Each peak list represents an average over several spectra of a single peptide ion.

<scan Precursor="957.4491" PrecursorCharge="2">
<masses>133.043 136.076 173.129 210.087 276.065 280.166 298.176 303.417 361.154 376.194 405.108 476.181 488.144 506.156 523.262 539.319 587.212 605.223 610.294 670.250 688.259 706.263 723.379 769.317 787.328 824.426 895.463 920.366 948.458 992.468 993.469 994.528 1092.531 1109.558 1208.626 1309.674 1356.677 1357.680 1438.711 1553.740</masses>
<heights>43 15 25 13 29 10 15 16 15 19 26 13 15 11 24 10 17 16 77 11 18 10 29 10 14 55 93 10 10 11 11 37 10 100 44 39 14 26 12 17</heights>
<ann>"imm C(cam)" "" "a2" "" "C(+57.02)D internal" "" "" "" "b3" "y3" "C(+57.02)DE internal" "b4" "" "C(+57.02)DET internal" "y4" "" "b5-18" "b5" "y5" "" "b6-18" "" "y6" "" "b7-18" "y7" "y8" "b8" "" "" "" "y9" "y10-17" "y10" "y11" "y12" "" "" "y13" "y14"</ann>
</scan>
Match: SLC(+57.02)DETVDVATLSFSRN (prob. 99%)
Modifications: carbamidomethylation on C3
Chemical formula: C79H128N22O31S
Calculated mass: 1912.8837 Da
Cleavages seen: 12 of 16
Order not shown by the fragments: S1-C3, S15-N17

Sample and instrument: The specimen is from Escherichia coli. These are HCD spectra.